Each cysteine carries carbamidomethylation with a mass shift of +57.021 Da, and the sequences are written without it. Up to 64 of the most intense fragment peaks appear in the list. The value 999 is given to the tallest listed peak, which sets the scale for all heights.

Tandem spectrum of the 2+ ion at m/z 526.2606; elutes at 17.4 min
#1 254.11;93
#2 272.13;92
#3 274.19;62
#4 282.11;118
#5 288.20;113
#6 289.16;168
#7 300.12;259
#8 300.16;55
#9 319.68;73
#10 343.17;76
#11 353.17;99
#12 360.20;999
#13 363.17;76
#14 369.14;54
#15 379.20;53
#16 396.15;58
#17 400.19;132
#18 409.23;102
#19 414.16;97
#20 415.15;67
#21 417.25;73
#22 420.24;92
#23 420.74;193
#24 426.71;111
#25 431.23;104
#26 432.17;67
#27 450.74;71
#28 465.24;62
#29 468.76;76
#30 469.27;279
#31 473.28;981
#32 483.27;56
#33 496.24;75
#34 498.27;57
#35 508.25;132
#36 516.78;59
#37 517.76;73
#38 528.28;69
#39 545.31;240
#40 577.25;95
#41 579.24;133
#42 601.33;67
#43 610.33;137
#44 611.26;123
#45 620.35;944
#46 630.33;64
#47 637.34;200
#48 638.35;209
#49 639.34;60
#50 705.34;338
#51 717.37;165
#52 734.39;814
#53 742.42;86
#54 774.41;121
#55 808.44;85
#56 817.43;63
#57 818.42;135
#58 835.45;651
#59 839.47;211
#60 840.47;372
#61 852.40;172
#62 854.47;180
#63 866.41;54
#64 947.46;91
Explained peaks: 289.16 [y2] | 360.20 [y3] | 473.28 [y4] | 620.35 [y5] | 734.39 [y6] | 835.45 [y7] | 432.17 [b4] | 579.24 [b5] | 343.17 [y3-17] | 717.37 [y6-17] | 817.43 [y7-18] | 818.42 [y7-17] | 300.12 [b3-18] | 414.16 [b4-18] | 415.15 [b4-17] | 363.17 [internal-TNF]
What it could be:
* DTTNFIANR, confident
Mods: none
Chemical formula: C44H70N14O16
Theoretical neutral mass: 1050.5094 Da
Share of listed intensity explained: 50%
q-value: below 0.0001
Species: Myxococcus xanthus
Neutral mass: 1050.507 Da
Stretches of unproven order: D1-T2, N8-R9

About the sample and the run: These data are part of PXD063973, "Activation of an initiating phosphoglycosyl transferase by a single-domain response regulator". The origin of the sample is Myxococcus xanthus DK 1622. The peptides result from digestion with trypsin. Fragment spectra were generated by HCD and measured on Orbitrap Exploris 480.